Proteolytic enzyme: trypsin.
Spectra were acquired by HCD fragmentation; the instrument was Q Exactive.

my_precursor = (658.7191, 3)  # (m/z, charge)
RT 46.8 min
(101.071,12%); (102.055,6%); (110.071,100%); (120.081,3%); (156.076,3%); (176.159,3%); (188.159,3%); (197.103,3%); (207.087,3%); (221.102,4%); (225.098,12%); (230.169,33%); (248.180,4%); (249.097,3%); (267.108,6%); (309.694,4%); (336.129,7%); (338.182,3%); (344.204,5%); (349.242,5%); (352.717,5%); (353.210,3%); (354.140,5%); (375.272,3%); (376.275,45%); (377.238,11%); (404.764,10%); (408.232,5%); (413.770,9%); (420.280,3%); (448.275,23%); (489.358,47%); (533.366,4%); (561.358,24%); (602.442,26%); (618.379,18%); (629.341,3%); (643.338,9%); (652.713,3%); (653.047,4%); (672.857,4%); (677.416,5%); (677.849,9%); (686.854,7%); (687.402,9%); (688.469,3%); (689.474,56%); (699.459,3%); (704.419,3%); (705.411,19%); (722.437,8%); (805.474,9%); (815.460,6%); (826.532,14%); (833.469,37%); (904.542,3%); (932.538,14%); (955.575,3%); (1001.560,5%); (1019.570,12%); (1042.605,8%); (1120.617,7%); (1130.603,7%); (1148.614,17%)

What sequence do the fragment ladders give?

With m/z 658.7191 and charge 3+, the precursor has a neutral mass of 1973.135 Da.

We read the y series from the C-terminus, starting from water plus a proton (19.018):
y1 376.275: +357.257 = K(+229.16)
y2 489.358: +113.083 = L/I
y3 602.442: +113.084 = L/I
y4 689.474: +87.032 = S
y5 826.532: +137.058 = H
y6 955.575: +129.043 = E
y7 1042.605: +87.030 = S
What is left from the last y ion to MH+: 931.54 = residues left unassigned

The b ions, taken from the N-terminus, build up from a proton (1.007):
b1 377.238: +376.231 = F with the terminal +229.16
b2 448.275: +71.037 = A
b3 561.358: +113.083 = L/I
b4 618.379: +57.021 = G
b5 705.411: +87.032 = S
b6 833.469: +128.058 = Q
b7 932.538: +99.069 = V
b8 1019.570: +87.032 = S
b9 1148.614: +129.044 = E

The peptide assignment is (tmt)-FAIGSQVSEHSIIK(tmt), for which the calculated mass is 1973.135 Da. Note that the steps do not separate L from I.

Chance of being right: 99%
Peak labels:
- imm. H, 110.071
- y4, 689.474
- y2, 489.358
- y1, 376.275
- b6, 833.469
- whole tag, 230.169
- y3, 602.442
- b3, 561.358
- b2, 448.275
- b5, 705.411
- b4, 618.379
- b9, 1148.614
- y5, 826.532
- b7, 932.538
- imm. Q, 101.071
- HS internal, 225.098
- b8, 1019.570
- b1, 377.238
- y5-H2O++, 404.764
- b11-H2O++, 677.849
- b5-H2O, 687.402
- a6, 805.474
- b10++, 643.338
- y5++, 413.770
- y7, 1042.605
- b9-H2O, 1130.603
- a9, 1120.617
- b11++, 686.854
- SEH-H2O internal, 336.129
- imm. E, 102.055
- b6-H2O, 815.460
- EH internal, 267.108
- b8-H2O, 1001.560
- a5, 677.416
- a1, 349.242
- SEH internal, 354.140
- prec-NH3+++, 653.047
- a3, 533.366
- a2, 420.280
- imm. F, 120.081
- HS-CO internal, 197.103
- EH-H2O internal, 249.097
- HSI internal, 338.182
- prec-H2O+++, 652.713
- HS-H2O internal, 207.087
- a7, 904.542
- y6, 955.575